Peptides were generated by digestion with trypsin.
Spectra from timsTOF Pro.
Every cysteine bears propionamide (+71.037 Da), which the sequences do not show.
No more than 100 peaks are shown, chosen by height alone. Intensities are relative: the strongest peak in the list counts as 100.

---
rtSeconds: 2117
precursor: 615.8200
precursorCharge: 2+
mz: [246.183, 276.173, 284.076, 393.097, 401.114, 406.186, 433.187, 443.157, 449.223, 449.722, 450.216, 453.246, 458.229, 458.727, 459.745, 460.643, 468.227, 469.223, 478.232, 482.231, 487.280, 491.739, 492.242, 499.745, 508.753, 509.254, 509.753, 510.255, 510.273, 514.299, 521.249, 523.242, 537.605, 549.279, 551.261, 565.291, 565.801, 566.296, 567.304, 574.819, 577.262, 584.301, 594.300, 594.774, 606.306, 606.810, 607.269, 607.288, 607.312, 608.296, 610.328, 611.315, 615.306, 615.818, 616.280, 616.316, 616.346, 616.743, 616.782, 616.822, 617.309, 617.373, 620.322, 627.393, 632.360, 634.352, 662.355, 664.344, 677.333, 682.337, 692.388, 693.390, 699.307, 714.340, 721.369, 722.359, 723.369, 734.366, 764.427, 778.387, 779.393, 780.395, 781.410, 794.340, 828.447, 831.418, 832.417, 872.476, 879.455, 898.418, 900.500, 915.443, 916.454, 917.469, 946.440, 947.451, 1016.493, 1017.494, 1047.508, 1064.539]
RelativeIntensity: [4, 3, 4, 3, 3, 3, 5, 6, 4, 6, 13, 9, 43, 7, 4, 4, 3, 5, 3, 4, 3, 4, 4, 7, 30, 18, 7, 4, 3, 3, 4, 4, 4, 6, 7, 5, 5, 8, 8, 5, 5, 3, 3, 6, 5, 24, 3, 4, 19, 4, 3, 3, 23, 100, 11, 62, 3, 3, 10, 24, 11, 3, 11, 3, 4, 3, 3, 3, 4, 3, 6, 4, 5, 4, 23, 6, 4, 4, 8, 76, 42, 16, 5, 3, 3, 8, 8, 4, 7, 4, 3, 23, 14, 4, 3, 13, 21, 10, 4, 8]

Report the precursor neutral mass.
1229.625 Da. Working: subtract the proton mass 1.00728 from the m/z, then multiply by 2.

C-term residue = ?
It is arginine (R).

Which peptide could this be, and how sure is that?
TLTHGTAVCTR
How sure: secure, 99%
Alternatives: none

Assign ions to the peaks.
433.187 -> y3-NH3, 449.223 -> y8-H2O++, 449.722 -> y8-NH3++, 450.216 -> y3, 453.246 -> b4, 458.229 -> y8++, 458.727 -> y8++ M+1, 469.223 -> b9-H2O++, 478.232 -> b9++, 499.745 -> y9-H2O++, 508.753 -> y9++, 509.254 -> y9++ M+1, 509.753 -> y9++ M+2, 510.255 -> y9++ M+3, 510.273 -> b5, 549.279 -> y4, 565.291 -> y10++, 606.810 -> parent-H2O++, 607.312 -> parent-H2O++ M+1, 611.315 -> b6, 615.818 -> parent++, 616.316 -> parent++ M+1, 620.322 -> y5, 664.344 -> b7-H2O, 721.369 -> y6, 778.387 -> y7, 779.393 -> y7 M+1, 780.395 -> y7 M+2, 781.410 -> b8, 898.418 -> y8-NH3, 915.443 -> y8, 916.454 -> y8 M+1, 1016.493 -> y9, 1017.494 -> y9 M+1

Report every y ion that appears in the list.
y3, y4, y5, y6, y7, y8, y9 and y10.